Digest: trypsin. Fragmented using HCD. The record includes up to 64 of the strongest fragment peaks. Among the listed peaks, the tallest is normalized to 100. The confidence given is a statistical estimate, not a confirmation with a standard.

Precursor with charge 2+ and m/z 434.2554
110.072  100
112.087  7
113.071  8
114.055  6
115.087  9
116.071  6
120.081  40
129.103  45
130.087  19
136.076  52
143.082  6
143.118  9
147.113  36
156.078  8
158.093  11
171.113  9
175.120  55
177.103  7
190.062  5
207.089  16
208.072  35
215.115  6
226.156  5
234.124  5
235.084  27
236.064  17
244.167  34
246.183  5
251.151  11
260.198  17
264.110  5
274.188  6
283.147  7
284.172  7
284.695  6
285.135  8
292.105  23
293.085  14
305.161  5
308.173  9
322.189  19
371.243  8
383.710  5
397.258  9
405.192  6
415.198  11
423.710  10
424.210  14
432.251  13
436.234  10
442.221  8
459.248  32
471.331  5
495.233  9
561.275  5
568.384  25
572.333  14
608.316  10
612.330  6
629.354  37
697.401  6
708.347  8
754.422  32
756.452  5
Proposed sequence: IGSNVHLK (99%)
Formula: C38H66N12O11
Monoisotopic mass: 866.4974 Da
Matched intensity: 29%
Order taken from the database: S3-V5
Fragment annotation:
m/z 110.072: H immonium
m/z 129.103: y1-H2O
m/z 130.087: y1-NH3
m/z 143.118: a2
m/z 147.113: y1
m/z 171.113: b2
m/z 260.198: y2
m/z 397.258: y3
m/z 608.316: b6
m/z 697.401: y6
m/z 754.422: y7